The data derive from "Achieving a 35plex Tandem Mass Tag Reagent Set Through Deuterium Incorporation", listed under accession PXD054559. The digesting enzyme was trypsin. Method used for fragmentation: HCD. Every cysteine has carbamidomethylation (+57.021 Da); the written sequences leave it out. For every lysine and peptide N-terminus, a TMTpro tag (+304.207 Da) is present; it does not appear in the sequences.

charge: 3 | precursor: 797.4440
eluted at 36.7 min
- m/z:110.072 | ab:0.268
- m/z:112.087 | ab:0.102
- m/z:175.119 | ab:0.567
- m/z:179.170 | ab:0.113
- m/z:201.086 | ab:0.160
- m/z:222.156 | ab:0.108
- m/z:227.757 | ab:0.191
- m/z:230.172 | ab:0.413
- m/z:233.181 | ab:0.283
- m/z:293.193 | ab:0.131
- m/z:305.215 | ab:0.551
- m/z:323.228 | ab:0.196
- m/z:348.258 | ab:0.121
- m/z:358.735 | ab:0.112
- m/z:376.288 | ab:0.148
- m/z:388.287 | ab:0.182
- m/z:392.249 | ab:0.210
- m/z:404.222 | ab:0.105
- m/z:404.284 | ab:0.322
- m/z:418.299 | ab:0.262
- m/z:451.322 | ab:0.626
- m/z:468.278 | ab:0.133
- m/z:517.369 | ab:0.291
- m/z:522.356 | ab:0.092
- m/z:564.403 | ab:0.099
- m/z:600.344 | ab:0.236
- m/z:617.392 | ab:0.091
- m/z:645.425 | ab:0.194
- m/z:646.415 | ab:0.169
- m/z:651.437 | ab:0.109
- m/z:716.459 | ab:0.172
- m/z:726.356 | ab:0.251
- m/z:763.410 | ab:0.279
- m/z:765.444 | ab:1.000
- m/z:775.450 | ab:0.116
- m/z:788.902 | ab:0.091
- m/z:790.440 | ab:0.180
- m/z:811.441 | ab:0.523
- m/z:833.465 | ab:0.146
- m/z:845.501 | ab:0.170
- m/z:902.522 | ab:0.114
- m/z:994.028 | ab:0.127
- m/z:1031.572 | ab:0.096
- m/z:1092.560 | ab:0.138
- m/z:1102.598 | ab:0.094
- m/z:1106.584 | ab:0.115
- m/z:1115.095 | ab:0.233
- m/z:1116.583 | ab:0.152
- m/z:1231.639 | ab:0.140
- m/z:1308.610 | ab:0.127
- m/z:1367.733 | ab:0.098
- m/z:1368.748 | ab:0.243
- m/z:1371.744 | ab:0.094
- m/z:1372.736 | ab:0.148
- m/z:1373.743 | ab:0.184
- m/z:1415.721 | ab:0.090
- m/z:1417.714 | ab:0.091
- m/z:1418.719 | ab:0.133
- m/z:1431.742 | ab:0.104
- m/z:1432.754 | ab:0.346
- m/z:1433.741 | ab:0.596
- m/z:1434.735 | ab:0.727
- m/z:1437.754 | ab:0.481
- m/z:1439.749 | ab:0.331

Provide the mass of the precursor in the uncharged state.
Result 2389.310 Da; calc: (m/z − 1.00728) × 3.

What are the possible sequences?
VLEEEENKPNPVTQR
Estimated probability: 0.99

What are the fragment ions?
y1 (175.119) | intact tag (305.215) | y7 (811.441) | b1 (404.284) | b2 (517.369) | y5 (600.344) | b8++ (790.440) | b3 (646.415) | a1 (376.288) | y14++ (994.028) | b4 (775.450) | y3 (404.222) | imm(R-NH3) (112.087)

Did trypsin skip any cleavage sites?
No site was missed.

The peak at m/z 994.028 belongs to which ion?
The peak at m/z 994.028 is the ion y14++, which here means the last 14 residues (LEEEENKPNPVTQR), charge 2+.

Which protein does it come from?
3-hydroxy-3-methylglutaryl-coenzyme A reductase (HMGCR, P04035), residues 241 to 255.